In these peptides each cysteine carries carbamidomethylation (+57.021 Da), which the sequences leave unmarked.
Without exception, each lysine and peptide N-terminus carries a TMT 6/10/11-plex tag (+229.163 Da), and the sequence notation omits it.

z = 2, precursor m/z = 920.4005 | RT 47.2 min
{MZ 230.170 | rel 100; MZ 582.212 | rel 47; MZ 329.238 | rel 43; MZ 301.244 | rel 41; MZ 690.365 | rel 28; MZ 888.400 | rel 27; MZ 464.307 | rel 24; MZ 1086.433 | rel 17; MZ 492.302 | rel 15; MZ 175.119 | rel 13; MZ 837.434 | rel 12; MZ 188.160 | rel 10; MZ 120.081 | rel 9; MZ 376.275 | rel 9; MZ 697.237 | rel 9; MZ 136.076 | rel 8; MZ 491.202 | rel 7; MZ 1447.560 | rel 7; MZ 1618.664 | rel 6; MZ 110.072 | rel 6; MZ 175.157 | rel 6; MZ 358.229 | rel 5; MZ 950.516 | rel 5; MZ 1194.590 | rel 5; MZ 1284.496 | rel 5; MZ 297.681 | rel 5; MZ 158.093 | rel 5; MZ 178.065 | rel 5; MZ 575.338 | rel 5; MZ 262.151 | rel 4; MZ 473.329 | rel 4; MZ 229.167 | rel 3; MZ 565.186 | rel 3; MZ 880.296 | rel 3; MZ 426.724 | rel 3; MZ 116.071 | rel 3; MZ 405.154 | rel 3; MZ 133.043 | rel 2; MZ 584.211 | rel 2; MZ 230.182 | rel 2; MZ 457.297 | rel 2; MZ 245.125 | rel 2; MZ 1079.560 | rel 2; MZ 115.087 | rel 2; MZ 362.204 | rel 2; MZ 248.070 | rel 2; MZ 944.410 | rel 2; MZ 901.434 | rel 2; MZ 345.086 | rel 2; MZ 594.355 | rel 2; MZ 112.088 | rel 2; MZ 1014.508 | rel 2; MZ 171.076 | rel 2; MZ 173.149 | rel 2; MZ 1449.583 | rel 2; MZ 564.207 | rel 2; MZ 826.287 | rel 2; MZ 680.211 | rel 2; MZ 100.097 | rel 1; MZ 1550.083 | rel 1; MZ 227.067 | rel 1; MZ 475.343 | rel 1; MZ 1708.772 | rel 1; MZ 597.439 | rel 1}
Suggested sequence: VYM[Oxidation]DFLEDCCSR
ID confidence: 99%
Competing matches: none
Chemical formula: C74[13C]4H119N18[15N]O26S3
Calculated monoisotopic mass: 1838.7840 Da
Precursor mass error: +1.3 ppm
Explained intensity: 81%
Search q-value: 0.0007
Protein: Afamin (Afm, O89020)
Protein positions: 376-387
Precursor neutral mass: 1838.786 Da
Order not fixed by the main ion series: M3-D4
Peak labels: 112.088 -> Imm-R-NH3 | 120.081 -> Imm-F | 133.043 -> Imm-C(cam) | 136.076 -> Imm-Y | 158.093 -> y1-NH3+ | 175.119 -> y1+ | 230.170 -> cleaved tag | 245.125 -> y2-NH3+ | 248.070 -> internal-CS | 262.151 -> y2+ | 301.244 -> a1+ | 329.238 -> b1+ | 405.154 -> y3-NH3+ | 464.307 -> a2+ | 492.302 -> b2+ | 564.207 -> y4-H2O+ | 565.186 -> y4-NH3+ | 575.338 -> b3-CH4SO+ | 582.212 -> y4+ | 680.211 -> y5-NH3+ | 690.365 -> b4-CH4SO+ | 697.237 -> y5+ | 826.287 -> y6+ | 837.434 -> b5-CH4SO+ | 888.400 -> precursor-CH4SO++ | 901.434 -> b5+ | 950.516 -> b6-CH4SO+ | 1014.508 -> b6+ | 1079.560 -> b7-CH4SO+ | 1086.433 -> y8+ | 1194.590 -> b8-CH4SO+ | 1284.496 -> y10-CH4SO+ | 1447.560 -> y11-CH4SO+

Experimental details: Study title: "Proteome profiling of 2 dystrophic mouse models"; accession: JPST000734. The material is from Mus musculus. The sample was digested using trypsin. MS instrument: Q Exactive | fragmentation: HCD.